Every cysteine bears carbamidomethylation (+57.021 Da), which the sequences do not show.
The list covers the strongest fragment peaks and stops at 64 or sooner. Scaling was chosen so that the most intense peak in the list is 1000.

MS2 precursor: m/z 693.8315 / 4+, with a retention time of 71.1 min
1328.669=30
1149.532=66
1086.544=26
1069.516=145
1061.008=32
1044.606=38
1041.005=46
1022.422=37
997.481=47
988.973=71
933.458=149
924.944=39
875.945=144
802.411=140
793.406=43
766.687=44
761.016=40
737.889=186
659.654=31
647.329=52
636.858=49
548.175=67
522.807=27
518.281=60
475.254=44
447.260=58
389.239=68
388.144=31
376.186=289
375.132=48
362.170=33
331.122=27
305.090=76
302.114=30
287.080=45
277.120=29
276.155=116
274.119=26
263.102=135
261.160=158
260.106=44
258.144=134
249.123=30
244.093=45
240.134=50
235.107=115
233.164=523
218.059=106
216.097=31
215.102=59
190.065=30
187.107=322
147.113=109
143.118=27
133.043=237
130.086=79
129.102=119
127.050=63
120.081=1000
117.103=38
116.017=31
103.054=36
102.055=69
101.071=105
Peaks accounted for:
  147.113 y1 +K
  276.155 y2 +E
  389.239 y3 +I
  518.281 y4 +E
  647.329 y5 +E
  1044.606 y8 +RLK
  522.807 y8++
  636.858 y10++ +LD
  737.889 y12++ +SD
  802.411 y13++ +E
  875.945 y14++ +F
  933.458 y15++ +D
  997.481 y16++ +Q
  1041.005 y17++ +S
  1069.516 y18++ +G
  1149.532 y19++ +C
  766.687 y19+++
  261.160 b2 +LF
  376.186 b3 +D
  475.254 b4 +V
  1022.422 b9
  129.102 y1-H2O
  130.086 y1-NH3
  258.144 y2-H2O
  793.406 y13-H2O++
  924.944 y15-NH3++
  988.973 y16-NH3++
  1061.008 y18-NH3++
  233.164 a2
  447.260 a4
  187.107 int(DV-CO)
  190.065 int(CG-CO)
  215.102 int(DV)
  216.097 int(SQ)
  218.059 int(CG)
  235.107 int(FD-CO)
  244.093 int(QD)
  249.123 int(FE-CO)
  260.106 int(VC)
  263.102 int(FD)
  277.120 int(FE)
  287.080 int(CGS-H2O)
  305.090 int(CGS)
  331.122 int(SQD)
  362.170 int(FDV)
  375.132 int(DVC)
  388.144 int(GSQD)
  101.071 imm. Q
  102.055 imm. E
  120.081 imm. F
  133.043 imm. C(cam)
Shortlist: {"LFDVCGSQDFESDLDRLKEEIEK": "near certain, 99%"}
Elemental formula: C119H186N30O44S; Calculated mass: 2771.2960 Da; Explained intensity: 92%; Cleavages seen: 17 of 22; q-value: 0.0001; Source protein: DNA repair protein RAD50 (RAD50, Q92878); Residues: 629-651; Protein's organism: Homo sapiens; Neutral mass: 2771.297 Da

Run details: This one is from Homo sapiens. The protease used was trypsin. Spectra from Q Exactive, fragmentation method HCD.